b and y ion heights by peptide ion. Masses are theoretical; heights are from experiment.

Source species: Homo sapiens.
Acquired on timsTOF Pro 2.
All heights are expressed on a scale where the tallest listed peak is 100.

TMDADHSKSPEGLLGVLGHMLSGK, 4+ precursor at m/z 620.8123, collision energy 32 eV
291.1663	54	y3
499.7762	51	y10^2+
535.2908	61	y5
612.8603	100	y12^2+
685.3063	16	b13^2+
729.3712	39	y7
758.2774	34	b7
770.3590	61	b15^2+
797.9347	39	y16^2+
819.8932	20	b16^2+
842.4553	39	y8
998.5452	39	y10
1256.5212	80	b12

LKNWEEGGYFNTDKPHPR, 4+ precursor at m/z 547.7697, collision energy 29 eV
272.1717	48	y2
317.6928	28	y5^2+
400.7005	49	b6^2+
409.2306	21	y3
425.7301	22	y7^2+
482.7516	58	y8^2+
506.2834	100	y4
539.2536	44	b9^2+
556.2858	55	y9^2+
634.3784	18	y5
637.8174	28	y10^2+
666.3282	35	y11^2+
671.3511	48	b5
694.8389	8	y12^2+
749.4053	18	y6
759.3602	28	y13^2+
823.8815	56	y14^2+
850.4530	32	y7
914.4366	39	b8
964.4959	9	y8
973.9426	35	y16^2+
1111.5643	21	y9

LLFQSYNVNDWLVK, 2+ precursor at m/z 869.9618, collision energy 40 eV
502.3024	85	b4
545.3446	100	y4
987.5258	44	y8
1237.6212	52	y10
1365.6797	67	y11

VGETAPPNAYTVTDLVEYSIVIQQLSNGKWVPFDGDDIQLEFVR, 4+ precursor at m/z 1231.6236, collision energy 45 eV
421.2558	39	y3
458.2245	86	b5
555.2773	20	b6
663.3824	62	y5
775.8779	20	y13^2+
791.4410	39	y6
1068.0315	93	y18^2+
1232.1188	46	y21^2+
1296.1481	86	y22^2+
1352.6901	100	y23^2+
1458.7664	23	y25^2+
1544.7955	80	b29^2+
1550.7485	18	y13
1628.8167	20	b16
1649.8170	41	y14

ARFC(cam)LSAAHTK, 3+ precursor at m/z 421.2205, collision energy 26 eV
248.1605	60	y2
375.2139	27	b3
527.2936	82	y5
535.2446	27	b4
614.3256	100	y6